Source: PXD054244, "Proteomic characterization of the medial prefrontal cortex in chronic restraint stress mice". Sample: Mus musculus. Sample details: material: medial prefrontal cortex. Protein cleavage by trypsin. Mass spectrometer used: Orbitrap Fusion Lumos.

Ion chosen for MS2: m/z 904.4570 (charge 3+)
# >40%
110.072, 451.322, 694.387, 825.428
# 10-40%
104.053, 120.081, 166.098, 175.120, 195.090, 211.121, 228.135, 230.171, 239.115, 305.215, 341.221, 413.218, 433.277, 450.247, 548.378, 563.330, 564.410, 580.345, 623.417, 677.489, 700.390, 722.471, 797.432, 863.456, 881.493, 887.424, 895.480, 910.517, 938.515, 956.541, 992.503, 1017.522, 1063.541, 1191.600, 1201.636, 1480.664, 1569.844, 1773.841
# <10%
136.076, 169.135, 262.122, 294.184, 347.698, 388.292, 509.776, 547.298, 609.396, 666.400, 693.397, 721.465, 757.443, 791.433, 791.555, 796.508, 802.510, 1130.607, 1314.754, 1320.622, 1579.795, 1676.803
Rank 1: (tmtpro)-QFNMIPPVC(cam)EQAEYHLFQR (prob. 99%)
Formula: C116[13C]7H184N30[15N]2O33S2
Monoisotopic mass: 2710.3321 Da
Cleavages seen: 16 of 18
Protein's organism: Mus musculus
Explained peaks:
- 175.120: y1
- 450.247: y3
- 563.330: y4
- 700.390: y5
- 863.456: y6
- 992.503: y7
- 1063.541: y8
- 1191.600: y9
- 1320.622: y10
- 1480.664: y11
- 1676.803: y13
- 1773.841: y14
- 887.424: y14²⁺
- 433.277: b1
- 580.345: b2
- 694.387: b3
- 825.428: b4
- 938.515: b5
- 666.400: a3
- 797.432: a4
- 910.517: a5
- 262.122: int(FN)
- 294.184: int(PPV)
- 104.053: imm. M
- 110.072: imm. H
- 120.081: imm. F
- 136.076: imm. Y
- 305.215: intact tag